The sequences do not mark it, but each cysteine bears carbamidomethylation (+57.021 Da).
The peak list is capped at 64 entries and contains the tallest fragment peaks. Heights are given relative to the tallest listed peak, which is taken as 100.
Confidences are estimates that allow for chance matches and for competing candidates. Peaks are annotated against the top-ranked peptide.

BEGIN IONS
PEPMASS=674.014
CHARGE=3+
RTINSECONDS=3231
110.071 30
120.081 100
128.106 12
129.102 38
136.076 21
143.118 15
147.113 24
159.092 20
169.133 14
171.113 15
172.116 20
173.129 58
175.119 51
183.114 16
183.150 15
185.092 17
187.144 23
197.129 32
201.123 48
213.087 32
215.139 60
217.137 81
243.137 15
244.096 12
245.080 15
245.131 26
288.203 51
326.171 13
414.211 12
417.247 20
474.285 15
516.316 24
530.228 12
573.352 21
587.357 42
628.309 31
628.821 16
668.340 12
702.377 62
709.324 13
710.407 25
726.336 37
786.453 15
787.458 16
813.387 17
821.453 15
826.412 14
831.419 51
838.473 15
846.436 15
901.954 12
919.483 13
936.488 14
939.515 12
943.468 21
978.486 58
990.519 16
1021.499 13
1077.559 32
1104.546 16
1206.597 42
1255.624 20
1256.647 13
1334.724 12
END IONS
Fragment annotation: y1 at 175.119, y2 at 288.203, y3 at 417.247, y4 at 516.316, y5 at 587.357, y6 at 702.377, y7 at 831.419, y8 at 978.486, y9 at 1077.559, y10 at 1206.597, y14^2+ at 846.436, b2 at 201.123, b8 at 943.468, y15-NH3^2+ at 901.954, b2-H2O at 183.114, a2 at 173.129, prec-NH3^3+ at 668.340, internal AV-CO at 143.118, internal AV at 171.113, imm(F) at 120.081
Candidate: VTQDELKEVFEDAVEIR
Conf.: 99%
Other contenders: n/a
Monoisotopic mass: 2019.0161 Da
Intensity explained: 45%
Backbone bonds with an ion: 12 of 16
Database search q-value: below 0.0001
Source protein: Nucleolin (NCL, E1B8K6)
Taxon: Bos taurus
Measured neutral mass: 2019.020 Da
Order taken from the database: V1-T2, D4-K7

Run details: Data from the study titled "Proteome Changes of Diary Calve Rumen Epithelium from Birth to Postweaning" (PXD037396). Material from Bos taurus was analysed. Conditions of this sample: strain: Holstein; material: rumen epithelium. Protease: trypsin. Run on Q Exactive HF, fragmented with HCD.